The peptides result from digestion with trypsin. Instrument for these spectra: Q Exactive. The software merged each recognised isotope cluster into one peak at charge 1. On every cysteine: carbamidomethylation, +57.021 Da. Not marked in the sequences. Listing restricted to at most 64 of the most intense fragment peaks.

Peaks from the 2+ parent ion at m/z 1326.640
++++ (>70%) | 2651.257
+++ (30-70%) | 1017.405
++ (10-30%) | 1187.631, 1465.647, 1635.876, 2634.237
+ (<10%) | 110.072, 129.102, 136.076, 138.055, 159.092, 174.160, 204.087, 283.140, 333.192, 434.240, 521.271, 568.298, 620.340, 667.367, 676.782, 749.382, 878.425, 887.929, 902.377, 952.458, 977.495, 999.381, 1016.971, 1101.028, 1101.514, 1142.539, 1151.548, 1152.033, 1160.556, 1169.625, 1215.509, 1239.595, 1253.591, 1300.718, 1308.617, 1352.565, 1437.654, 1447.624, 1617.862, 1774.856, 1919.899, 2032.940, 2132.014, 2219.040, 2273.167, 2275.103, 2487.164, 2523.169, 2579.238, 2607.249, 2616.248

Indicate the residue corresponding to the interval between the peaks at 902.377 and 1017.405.
Here the gap is 115.028, a match for aspartate (D) with its residue mass of 115.027.

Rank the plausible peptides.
{"MQNERENDPTHIPLVEEVSTWK": "99%"}

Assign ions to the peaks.
1017.405 b8+; 1187.631 y10+; 1465.647 b12+; 1635.876 y14+; 1437.654 a12+; 129.102 y1-H2O+; 1352.565 b11+; 521.271 y4+; 2132.014 b18+; 878.425 y7+; 620.340 y5+; 1151.548 b20-H2O++; 1300.718 y11+; 2219.040 b19+; 1016.971 b17++; 568.298 PLVEE internal; 749.382 y6+; 333.192 y2+; 667.367 PLVEEV internal; 434.240 y3+; 1774.856 b15+; 110.072 imm H; 1152.033 b20-NH3++; 1160.556 b20++; 1253.591 b21++; 977.495 y8+; 902.377 b7+; 159.092 imm W; 1169.625 y10-H2O+; 1617.862 y14-H2O+; 1215.509 b10+; 1101.028 b19-H2O++; 2032.940 b17+; 952.458 b16++; 1101.514 b19-NH3++; 676.782 b11++; 887.929 b15++

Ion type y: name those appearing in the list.
y2, y3, y4, y5, y6, y7, y8, y10, y11 and y14.

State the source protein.
Ankyrin repeat, SAM and basic leucine zipper domain-containing protein 1 (Asz1, Q8VD46), residues 426 to 447.